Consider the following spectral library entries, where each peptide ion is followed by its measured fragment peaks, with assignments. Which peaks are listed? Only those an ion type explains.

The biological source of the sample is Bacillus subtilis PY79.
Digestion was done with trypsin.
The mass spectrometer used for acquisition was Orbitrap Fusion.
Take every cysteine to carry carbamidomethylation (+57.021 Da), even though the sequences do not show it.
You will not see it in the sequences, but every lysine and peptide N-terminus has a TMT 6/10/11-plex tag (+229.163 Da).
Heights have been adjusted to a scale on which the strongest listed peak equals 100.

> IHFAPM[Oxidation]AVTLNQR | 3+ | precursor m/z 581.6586
110.07,16 imm. H
120.08,31 imm. F
175.12,8 y1+
230.17,37 whole tag
245.10,17 internal PM[Oxidation]
286.15,3 y2-NH3+
303.18,3 y2+
315.26,15 a1+
316.13,8 internal APM[Oxidation]
343.26,31 b1+
400.20,6 y3-NH3+
417.22,5 y3+
452.32,18 a2+
480.31,100 b2+
530.31,11 y4+
599.39,19 a3+
614.33,3 y5-NH3+
627.38,56 b3+
631.35,43 y5+
670.43,7 a4+
698.42,64 b4+
730.42,29 y6+
795.47,7 b5+
801.46,55 y7+
878.51,6 b6-CH4SO+
884.50,28 y8-CH4SO+
942.51,11 b6+
948.50,5 y8+
981.55,38 y9-CH4SO+
1013.54,3 b7+
1045.55,3 y9+
Confidence: 0.99